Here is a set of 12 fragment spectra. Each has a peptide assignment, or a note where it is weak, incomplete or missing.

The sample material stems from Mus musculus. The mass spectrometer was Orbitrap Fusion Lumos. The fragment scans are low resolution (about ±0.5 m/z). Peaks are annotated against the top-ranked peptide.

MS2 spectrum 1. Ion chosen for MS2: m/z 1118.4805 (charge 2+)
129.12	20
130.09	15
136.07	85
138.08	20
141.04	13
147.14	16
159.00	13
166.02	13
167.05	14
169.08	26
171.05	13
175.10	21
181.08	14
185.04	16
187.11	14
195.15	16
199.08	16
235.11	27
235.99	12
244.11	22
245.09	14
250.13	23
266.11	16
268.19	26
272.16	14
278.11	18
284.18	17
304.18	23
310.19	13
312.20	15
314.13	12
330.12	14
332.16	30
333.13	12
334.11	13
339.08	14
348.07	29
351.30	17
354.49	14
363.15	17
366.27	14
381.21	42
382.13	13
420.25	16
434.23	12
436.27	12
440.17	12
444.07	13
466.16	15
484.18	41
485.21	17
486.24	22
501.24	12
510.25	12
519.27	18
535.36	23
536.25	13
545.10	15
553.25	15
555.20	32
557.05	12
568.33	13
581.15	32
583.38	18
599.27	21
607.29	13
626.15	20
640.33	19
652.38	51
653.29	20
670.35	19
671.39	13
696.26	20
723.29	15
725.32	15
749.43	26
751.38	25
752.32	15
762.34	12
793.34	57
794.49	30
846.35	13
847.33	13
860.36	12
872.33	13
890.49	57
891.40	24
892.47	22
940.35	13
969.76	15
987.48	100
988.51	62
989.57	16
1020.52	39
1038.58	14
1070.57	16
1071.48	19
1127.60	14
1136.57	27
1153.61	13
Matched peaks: nothing assigned
Best candidate: no peptide assigned

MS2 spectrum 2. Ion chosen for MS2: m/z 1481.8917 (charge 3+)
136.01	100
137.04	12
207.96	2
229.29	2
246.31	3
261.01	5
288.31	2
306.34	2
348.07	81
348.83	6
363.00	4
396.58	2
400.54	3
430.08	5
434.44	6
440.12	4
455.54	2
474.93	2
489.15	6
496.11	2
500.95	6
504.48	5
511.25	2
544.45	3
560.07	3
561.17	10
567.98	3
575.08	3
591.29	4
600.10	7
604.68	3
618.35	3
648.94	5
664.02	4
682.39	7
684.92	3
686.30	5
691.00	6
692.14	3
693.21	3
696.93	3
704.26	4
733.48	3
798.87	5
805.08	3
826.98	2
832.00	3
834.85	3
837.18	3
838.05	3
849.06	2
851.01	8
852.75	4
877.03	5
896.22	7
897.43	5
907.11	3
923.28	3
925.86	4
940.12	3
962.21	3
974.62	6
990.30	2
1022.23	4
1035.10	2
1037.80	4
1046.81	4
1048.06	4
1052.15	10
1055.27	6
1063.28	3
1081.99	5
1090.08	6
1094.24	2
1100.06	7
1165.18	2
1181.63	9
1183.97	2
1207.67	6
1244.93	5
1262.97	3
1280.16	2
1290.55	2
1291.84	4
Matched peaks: nothing assigned
Best candidate: no peptide assigned

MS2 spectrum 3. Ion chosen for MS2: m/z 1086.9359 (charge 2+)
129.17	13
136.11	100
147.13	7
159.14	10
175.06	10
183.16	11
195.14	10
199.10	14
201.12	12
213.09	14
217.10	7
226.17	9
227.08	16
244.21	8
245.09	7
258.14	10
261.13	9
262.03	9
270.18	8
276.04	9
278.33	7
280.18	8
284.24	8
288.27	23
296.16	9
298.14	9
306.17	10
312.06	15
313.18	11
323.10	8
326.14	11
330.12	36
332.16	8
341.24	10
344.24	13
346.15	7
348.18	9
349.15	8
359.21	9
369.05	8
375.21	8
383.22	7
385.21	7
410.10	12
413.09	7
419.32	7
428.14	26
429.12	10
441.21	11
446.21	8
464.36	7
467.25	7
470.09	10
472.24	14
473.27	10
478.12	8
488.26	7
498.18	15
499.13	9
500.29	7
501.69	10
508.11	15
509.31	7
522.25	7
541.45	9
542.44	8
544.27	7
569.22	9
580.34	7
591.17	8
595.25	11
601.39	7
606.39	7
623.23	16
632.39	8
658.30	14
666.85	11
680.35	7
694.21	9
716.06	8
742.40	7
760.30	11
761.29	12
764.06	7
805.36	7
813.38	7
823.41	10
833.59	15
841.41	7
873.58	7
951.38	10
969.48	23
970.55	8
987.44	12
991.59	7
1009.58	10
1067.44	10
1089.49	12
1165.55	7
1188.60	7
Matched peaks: nothing assigned
Best candidate: none found

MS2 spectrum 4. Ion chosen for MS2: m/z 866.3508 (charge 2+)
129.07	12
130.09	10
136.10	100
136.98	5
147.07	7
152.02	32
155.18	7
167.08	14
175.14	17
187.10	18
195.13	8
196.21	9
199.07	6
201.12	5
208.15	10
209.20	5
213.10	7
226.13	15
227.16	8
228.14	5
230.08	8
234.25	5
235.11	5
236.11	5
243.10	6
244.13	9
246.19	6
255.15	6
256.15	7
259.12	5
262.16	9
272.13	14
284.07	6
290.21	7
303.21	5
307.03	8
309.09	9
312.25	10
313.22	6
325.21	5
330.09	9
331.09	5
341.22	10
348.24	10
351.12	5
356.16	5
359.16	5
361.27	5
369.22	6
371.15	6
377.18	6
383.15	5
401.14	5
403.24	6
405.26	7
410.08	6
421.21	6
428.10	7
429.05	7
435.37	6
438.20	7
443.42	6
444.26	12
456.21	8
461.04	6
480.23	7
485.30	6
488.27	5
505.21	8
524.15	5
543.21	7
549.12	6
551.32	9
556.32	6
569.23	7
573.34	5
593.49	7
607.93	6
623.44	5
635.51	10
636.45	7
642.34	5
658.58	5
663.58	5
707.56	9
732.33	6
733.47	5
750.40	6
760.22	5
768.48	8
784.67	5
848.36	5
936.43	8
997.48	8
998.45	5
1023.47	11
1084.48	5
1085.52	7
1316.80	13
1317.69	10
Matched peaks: imm. Y (136.10) | y1 (175.14) | y2 (272.13) | b4-H3PO4 (351.12) | a4 (421.21) | y3 (435.37) | y5 (635.51) | y6-H2O (732.33) | y6 (750.40) | y7-NH3 (848.36) | y8 (936.43) | y9 (1023.47)
Best candidate: SS[Phospho]PPM[Oxidation]LSADDAEYPR
Match probability: 0.60
Also possible: S[Phospho]SPPM[Oxidation]LSADDAEYPR, 0.20; SSPPM[Oxidation]LS[Phospho]ADDAEYPR, 0.15

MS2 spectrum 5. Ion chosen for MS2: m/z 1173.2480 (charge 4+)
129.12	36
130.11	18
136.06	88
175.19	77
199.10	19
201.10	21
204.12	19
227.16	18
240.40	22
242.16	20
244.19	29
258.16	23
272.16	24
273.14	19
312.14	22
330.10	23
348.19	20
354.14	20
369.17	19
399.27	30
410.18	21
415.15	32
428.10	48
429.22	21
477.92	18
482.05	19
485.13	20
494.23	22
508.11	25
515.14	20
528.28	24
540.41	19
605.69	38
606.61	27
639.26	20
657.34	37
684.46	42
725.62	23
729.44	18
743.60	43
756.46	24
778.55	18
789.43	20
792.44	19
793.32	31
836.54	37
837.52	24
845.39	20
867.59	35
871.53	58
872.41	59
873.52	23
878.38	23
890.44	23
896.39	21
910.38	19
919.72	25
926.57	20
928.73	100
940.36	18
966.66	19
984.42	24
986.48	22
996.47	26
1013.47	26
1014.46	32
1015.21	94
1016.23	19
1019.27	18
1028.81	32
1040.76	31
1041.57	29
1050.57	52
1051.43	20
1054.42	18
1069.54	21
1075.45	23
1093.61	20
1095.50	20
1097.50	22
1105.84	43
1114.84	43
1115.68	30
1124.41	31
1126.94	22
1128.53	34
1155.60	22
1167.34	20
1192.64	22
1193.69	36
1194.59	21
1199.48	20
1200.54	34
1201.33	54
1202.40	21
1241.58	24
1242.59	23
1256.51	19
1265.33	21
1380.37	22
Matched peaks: nothing assigned
Best candidate: unassigned

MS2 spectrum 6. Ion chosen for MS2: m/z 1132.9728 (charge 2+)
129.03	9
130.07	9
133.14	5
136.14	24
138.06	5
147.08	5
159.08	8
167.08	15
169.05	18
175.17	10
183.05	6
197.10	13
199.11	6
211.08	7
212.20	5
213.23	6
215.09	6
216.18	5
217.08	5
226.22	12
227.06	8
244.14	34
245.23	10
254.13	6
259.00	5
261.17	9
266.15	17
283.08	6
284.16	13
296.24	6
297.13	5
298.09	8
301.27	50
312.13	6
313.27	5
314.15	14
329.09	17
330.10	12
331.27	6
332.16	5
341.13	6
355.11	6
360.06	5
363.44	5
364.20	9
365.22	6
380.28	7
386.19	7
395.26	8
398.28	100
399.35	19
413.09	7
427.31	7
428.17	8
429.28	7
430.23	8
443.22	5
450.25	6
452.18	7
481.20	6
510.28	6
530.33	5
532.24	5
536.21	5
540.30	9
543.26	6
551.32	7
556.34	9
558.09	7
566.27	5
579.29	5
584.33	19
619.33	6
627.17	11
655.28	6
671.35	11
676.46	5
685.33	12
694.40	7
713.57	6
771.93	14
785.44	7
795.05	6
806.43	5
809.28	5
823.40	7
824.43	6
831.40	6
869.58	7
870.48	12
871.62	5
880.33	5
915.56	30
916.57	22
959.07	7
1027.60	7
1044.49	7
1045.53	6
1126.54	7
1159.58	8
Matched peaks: y1 (147.08) | imm. W (159.08) | y2-H2O (226.22) | b2 or y2 (244.14) | b3-NH3 or y3-NH3 (284.16) | y3 (301.27) | y4-H2O (380.28) | y4 (398.28) | y4 iso1 (399.35) | b4-NH3 (413.09) | b4 (430.23) | b5-NH3 (510.28) | y5 (584.33) | y6 (671.35) | y8 (915.56) | y8 iso1 (916.57) | y9-NH3 (1027.60) | y9 (1044.49) | y10 (1159.58)
Best candidate: DQGEPVS[Phospho]PSEDEPFSWPGPK
Match probability: 0.65
Also possible: DQGEPVSPS[Phospho]EDEPFSWPGPK, 0.30

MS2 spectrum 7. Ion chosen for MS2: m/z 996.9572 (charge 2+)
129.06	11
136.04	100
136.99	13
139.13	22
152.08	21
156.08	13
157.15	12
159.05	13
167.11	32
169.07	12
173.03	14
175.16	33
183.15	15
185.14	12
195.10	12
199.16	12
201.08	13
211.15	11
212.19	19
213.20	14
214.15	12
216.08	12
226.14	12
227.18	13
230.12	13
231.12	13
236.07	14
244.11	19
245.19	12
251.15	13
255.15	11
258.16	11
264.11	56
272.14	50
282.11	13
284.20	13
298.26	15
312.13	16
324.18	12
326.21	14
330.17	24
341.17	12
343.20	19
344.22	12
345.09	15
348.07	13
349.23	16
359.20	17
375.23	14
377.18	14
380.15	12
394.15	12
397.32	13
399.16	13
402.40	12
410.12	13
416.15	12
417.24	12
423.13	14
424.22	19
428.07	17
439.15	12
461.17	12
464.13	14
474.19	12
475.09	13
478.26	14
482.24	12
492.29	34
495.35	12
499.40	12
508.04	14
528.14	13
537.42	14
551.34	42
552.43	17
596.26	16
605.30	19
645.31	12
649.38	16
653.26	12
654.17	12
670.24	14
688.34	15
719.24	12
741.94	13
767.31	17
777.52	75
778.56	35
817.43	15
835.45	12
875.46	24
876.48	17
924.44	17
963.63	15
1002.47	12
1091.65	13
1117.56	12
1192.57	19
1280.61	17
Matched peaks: b2-H3PO4 (167.11) | y1 (175.16) | y2-NH3 (255.15) | b3-H3PO4 (264.11) | y2 (272.14) | y3-H3PO4 (341.17) | b4-H3PO4 (377.18) | y3 (439.15) | b4 (475.09) | b5-H3PO4 (492.29) | y5-H3PO4 (551.34) | b6-H3PO4 (605.30) | y5 (649.38) | y7-H3PO4 (777.52) | y7-H3PO4 iso1 (778.56) | y7 (875.46) | y9-H3PO4 (963.63) | b9-NH3 (1002.47) | y10-H3PO4 (1091.65) | b11-H3PO4 (1117.56) | y11-H3PO4 (1192.57)
Best candidate: S[Phospho]PPIDLTQSVPEPLS[Phospho]PR
Match probability: 0.98

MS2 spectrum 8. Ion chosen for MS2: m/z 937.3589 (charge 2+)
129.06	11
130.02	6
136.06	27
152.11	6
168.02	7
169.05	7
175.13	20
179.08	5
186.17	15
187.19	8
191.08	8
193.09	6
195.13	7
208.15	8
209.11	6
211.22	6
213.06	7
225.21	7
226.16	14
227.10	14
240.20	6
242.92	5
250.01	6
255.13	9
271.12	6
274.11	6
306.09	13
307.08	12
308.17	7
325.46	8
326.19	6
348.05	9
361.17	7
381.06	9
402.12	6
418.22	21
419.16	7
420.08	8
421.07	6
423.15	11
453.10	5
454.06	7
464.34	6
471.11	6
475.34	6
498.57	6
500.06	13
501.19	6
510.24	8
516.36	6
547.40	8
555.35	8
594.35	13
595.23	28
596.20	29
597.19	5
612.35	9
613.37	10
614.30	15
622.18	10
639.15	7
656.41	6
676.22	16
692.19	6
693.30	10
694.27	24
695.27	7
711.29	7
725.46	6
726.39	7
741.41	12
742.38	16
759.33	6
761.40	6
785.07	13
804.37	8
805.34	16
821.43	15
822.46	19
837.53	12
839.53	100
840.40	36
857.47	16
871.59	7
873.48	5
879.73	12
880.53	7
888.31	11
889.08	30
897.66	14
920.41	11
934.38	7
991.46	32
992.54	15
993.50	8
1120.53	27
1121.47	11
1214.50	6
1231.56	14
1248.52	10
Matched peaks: y1 (175.13) | b2 (186.17) | b3-H3PO4 (255.13) | y3 (361.17) | y4 (418.22) | y4 iso1 (419.16) | y5 (547.40) | b7-H3PO4 (656.41) | y6 (676.22) | a7 (726.39) | y14++ (761.40) | y7 (805.34) | y16++ (873.48) | parent-H3PO4++ (888.31) | y8 (934.38) | y9 (991.46) | y9 iso1 (992.54) | y10 (1120.53) | y10 iso1 (1121.47) | y11 (1248.52)
Best candidate: KGS[Phospho]GSEQEGEEEEGGER
Match probability: 0.80
Also possible: KGSGS[Phospho]EQEGEEEEGGER, 0.20

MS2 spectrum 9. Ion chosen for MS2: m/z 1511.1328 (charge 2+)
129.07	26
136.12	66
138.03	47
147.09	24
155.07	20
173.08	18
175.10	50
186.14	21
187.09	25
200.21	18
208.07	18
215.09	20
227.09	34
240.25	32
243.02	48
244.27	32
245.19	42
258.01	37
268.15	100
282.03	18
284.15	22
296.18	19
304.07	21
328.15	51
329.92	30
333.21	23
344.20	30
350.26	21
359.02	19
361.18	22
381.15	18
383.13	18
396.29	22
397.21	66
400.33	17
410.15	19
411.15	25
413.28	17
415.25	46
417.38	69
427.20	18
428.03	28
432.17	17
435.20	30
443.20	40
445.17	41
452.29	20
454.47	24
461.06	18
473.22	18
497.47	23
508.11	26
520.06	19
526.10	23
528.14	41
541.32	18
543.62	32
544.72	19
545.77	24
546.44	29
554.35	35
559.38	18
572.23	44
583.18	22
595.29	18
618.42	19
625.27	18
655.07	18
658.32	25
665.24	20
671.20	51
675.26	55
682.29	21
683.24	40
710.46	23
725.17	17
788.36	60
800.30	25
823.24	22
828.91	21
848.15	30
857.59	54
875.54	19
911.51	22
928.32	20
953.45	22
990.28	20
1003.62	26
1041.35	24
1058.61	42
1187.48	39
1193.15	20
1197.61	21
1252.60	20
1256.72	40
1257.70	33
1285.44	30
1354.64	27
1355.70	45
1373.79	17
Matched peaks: b2-H2O (155.07) | b2 (173.08) | y1 (175.10) | b3-H2O (268.15) | y2 (304.07) | b4-H2O (397.21) | b4 (415.25) | y3 (417.38) | y5-NH3 (658.32) | y5 (675.26) | y6 (788.36) | y7 (875.54) | y10-H3PO4 (1187.48) | y10 (1285.44)
Best candidate: ATLEQPETDEVEQVS[Phospho]ES[Phospho]NSIEELER
Match probability: 0.45
Also possible: ATLEQPET[Phospho]DEVEQVSES[Phospho]NSIEELER, 0.25; ATLEQPETDEVEQVS[Phospho]ESNS[Phospho]IEELER, 0.20; ATLEQPET[Phospho]DEVEQVSESNS[Phospho]IEELER, 0.05

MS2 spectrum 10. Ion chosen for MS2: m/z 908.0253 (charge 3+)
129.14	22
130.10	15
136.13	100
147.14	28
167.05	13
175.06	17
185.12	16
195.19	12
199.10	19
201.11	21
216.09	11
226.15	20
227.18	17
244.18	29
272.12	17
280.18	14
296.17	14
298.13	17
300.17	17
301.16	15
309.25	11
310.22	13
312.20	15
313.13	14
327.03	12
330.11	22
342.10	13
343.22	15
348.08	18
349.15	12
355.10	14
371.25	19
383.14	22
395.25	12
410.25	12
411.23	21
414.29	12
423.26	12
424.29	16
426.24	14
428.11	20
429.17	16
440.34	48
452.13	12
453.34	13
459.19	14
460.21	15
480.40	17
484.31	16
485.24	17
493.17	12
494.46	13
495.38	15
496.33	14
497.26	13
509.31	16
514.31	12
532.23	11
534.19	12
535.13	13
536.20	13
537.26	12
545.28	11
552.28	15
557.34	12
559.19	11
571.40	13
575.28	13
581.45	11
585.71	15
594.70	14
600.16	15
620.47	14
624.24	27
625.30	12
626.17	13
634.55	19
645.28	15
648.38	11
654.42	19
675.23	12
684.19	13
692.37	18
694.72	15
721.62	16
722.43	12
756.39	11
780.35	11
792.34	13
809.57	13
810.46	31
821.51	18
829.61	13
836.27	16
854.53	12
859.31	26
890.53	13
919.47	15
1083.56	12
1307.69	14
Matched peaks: nothing assigned
Best candidate: none found

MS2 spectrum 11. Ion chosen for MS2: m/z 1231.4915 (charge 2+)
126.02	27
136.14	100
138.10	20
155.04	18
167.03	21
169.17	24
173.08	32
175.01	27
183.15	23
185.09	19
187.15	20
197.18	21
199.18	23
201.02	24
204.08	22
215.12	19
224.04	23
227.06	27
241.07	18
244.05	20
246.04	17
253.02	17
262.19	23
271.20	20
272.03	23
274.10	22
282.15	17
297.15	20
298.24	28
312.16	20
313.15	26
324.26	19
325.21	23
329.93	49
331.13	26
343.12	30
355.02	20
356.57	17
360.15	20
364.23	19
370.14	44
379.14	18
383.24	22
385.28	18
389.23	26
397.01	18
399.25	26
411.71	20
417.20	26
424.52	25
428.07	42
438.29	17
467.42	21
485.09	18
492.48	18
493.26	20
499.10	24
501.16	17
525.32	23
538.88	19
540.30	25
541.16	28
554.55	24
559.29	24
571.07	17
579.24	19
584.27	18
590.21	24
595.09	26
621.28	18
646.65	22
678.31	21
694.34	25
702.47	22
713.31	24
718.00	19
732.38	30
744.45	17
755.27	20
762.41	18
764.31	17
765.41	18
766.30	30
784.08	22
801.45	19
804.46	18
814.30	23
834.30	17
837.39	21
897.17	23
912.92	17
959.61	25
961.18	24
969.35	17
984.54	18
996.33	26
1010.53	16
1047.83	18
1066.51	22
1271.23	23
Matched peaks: nothing assigned
Best candidate: unassigned

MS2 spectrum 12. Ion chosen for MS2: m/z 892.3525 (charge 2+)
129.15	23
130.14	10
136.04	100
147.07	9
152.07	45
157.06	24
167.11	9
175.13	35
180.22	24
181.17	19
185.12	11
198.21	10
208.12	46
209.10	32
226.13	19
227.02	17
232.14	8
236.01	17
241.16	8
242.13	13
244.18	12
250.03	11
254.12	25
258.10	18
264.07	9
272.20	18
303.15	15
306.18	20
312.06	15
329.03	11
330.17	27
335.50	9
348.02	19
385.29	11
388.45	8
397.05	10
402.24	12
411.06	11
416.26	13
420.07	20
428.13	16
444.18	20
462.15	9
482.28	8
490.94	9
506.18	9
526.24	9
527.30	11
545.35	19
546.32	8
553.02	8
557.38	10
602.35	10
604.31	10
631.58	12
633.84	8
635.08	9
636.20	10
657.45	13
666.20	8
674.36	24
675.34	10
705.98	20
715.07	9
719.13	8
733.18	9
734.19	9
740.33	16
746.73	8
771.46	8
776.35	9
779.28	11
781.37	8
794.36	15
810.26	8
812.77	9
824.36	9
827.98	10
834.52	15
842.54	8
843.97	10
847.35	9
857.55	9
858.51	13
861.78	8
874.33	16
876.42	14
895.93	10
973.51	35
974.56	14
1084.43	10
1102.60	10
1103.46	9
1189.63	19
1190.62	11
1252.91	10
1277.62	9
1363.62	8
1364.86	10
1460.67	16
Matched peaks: y1-H2O (157.06) | y1 (175.13) | a2 (198.21) | b2-H2O (208.12) | b2 (226.13) | y2 (303.15) | b3-NH3 (306.18) | y3 (416.26) | a4 (462.15) | y4-H2O (527.30) | y4 (545.35) | y4 iso1 (546.32) | y10++ (604.31) | a6 (636.20) | y5 (674.36) | y5 iso1 (675.34) | b7-NH3 (776.35) | b8-H3PO4 (810.26) | y7 (876.42) | y12-H3PO4 (1363.62) | y13-H3PO4 (1460.67)
Best candidate: QPPS[Phospho]SSEDSDEELQR
Match probability: 0.35
Also possible: QPPSSS[Phospho]EDSDEELQR, 0.35; QPPSS[Phospho]SEDSDEELQR, 0.20; QPPSSSEDS[Phospho]DEELQR, 0.05